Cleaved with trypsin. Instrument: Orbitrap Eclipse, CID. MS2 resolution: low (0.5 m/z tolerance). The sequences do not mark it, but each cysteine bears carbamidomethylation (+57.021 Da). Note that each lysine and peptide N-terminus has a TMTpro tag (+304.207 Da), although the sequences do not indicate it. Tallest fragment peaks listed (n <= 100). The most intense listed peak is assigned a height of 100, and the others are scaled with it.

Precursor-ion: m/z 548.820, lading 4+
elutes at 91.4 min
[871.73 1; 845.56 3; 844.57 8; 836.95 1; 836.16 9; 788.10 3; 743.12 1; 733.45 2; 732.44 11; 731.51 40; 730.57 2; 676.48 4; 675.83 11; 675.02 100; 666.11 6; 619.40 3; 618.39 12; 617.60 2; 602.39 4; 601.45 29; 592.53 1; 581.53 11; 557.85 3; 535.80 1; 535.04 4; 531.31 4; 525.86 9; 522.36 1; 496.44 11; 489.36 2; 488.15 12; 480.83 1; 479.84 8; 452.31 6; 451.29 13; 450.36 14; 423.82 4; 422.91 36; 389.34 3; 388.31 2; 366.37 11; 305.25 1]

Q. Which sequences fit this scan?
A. ALELLFDQLHEGAK (very strong)

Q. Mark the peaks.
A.
479.84 → y6++
601.45 → y8++
675.02 → y9++
450.36 → y9+++
488.15 → y10+++
788.10 → y11++
525.86 → y11+++
618.39 → b3
366.37 → b4++
844.57 → b5
422.91 → b5++
496.44 → b6++
836.16 → b12++
731.51 → b4 or y10++
619.40 → b3 M+1

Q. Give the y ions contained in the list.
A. y6, y8, y9, y10 and y11.

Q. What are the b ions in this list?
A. b3, b4, b5, b6 and b12.

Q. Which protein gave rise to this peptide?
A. Protein-L-isoaspartate(D-aspartate) O-methyltransferase (PCMT1, P22061), residues 68 to 81.

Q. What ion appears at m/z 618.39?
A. The ion at m/z 618.39 is b3, corresponding to the first 3 residues (ALE), charge 1+.